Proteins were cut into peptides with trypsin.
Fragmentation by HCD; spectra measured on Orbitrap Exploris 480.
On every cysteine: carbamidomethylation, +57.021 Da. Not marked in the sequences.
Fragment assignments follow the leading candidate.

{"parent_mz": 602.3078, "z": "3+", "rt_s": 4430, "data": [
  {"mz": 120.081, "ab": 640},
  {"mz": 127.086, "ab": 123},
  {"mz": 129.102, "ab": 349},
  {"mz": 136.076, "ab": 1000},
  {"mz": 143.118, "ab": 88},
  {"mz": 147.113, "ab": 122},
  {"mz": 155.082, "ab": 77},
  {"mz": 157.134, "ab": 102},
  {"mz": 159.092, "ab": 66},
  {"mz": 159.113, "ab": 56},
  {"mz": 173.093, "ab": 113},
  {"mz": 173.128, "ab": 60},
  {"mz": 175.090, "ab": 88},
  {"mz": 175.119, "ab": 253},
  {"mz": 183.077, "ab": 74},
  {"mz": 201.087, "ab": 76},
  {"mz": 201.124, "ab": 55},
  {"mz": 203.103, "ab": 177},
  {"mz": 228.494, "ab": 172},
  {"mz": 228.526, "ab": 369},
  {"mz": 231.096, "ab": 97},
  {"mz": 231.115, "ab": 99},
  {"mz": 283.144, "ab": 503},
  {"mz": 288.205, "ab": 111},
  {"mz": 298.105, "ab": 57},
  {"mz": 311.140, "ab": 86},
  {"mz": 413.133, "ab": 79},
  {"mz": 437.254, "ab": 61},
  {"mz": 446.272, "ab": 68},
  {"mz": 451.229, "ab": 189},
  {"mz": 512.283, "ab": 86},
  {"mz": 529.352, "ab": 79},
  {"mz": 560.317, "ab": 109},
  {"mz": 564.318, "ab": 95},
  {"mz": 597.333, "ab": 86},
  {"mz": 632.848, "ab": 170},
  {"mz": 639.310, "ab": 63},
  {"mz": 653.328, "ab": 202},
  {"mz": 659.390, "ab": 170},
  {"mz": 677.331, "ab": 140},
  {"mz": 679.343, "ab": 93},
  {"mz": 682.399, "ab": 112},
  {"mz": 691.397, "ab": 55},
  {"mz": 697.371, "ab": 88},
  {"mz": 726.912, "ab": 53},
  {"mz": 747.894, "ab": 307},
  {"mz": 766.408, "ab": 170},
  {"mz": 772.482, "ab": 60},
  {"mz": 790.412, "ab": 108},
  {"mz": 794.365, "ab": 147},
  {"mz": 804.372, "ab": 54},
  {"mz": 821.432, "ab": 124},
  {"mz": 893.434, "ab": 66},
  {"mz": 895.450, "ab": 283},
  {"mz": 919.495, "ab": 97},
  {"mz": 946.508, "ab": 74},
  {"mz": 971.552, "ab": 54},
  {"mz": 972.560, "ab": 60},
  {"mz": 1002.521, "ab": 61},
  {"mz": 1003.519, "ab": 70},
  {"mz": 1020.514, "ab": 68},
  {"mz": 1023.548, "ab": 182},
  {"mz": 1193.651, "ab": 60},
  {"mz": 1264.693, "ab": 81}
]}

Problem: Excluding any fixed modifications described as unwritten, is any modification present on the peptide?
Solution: None.

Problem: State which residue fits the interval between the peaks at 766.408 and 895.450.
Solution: The gap equals 129.042 and corresponds to glutamate (E), which has a residue mass of 129.043.

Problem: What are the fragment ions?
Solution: [(120.081, "imm. F"), (136.076, "imm. Y"), (173.093, "EA-CO internal"), (173.128, "LS-CO internal"), (175.119, "y1"), (183.077, "EA-H2O internal"), (201.087, "EA internal"), (201.124, "LS internal"), (203.103, "TE-CO internal"), (231.096, "TE internal"), (283.144, "a2"), (311.140, "b2"), (437.254, "y3"), (512.283, "y8(2+)"), (597.333, "y10(2+)"), (632.848, "y11(2+)"), (653.328, "y5"), (697.371, "y12(2+)"), (747.894, "y13(2+)"), (766.408, "y6"), (821.432, "y14(2+)"), (893.434, "b8-NH3"), (895.450, "y7"), (1023.548, "y8"), (1193.651, "y10"), (1264.693, "y11")]

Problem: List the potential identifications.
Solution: {"YFTEAGLKELSEYVR": "99%"}

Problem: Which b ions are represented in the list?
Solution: b2.